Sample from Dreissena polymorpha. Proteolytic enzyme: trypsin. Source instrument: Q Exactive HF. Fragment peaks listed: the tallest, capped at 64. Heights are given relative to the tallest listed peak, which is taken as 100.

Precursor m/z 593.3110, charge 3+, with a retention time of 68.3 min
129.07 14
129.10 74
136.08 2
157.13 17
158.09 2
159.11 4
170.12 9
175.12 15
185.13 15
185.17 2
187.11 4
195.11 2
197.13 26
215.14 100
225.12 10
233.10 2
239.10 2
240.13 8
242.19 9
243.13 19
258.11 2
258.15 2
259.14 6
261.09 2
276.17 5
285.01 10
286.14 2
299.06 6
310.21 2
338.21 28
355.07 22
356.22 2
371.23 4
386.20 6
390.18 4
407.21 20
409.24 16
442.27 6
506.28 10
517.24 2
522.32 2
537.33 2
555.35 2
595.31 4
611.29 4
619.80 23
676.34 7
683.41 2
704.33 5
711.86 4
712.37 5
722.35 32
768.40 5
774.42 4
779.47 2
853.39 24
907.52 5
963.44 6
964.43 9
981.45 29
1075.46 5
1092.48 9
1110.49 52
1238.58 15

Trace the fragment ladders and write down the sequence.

Converting the precursor at m/z 593.3110 (3+) to neutral mass gives 1776.911 Da.

y ions: C-terminus first, starting mass water plus a proton (19.018):
y1 175.12: +156.10 = R
y2 276.17: +101.05 = T
y3 407.21: +131.04 = M
y4 506.28: +99.07 = V
y6 722.35: +216.07 = possibly D + T, or E + S (order not shown)
y7 853.39: +131.04 = M
y8 981.45: +128.06 = Q
y9 1110.49: +129.04 = E
y10 1238.58: +128.09 = K
Step from the last y ion to MH+: 539.34 = a gap that this step does not resolve

b series, N-terminal end first, starting from the mass of a proton (1.007):
b2 243.13: +242.12 = possibly E + L/I, or K + N (order not shown)
b3 356.22: +113.09 = L/I

From b 356.22, y 1238.58 and the neutral mass: 184.13 = possibly A + L/I (order not shown)

Together the steps give (242.12 Da)L(184.13 Da)KEQM(216.07 Da)VMTR, with each open stretch written as its mass. I and L are not distinguished.

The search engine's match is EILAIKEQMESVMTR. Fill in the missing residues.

242.12 Da is EI, whose residues add up to 242.127.
184.13 Da is AI, whose residues add up to 184.121.
216.07 Da is ES, whose residues add up to 216.075.
The whole peptide comes to 1776.911 Da, against 1776.911 measured.

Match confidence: 0.99
Labelled peaks: 215.14 a2 | 1110.49 y9 | 722.35 y6 | 981.45 y8 | 338.21 b3-18 | 853.39 y7 | 619.80 y10^2 | 407.21 y3 | 243.13 b2 | 157.13 LA-28 internal | 409.24 b4-18 | 175.12 y1 | 1238.58 y10 | 185.13 LA internal | 506.28 y4 | 225.12 b2-18 | 242.19 IK internal | 1092.48 y9-18 | 964.43 y8-17 | 240.13 KE-18 internal | 676.34 y11^2 | 963.44 y8-18 | 259.14 y2-17 | 442.27 AIKE internal | 386.20 KEQ internal | 276.17 y2 | 768.40 y13^2 | 907.52 b8-18 | 704.33 y6-18 | 390.18 y3-17 | 711.86 y12^2 | 187.11 SV internal | 371.23 IKE internal | 611.29 y10-17^2 | 159.11 SV-28 internal | 522.32 b5-18 | 779.47 b7-18 | 258.15 KE internal | 356.22 b3 | 517.24 KEQM internal | 233.10 MT internal | 261.09 ME internal | 158.09 y1-17 | 258.11 EQ internal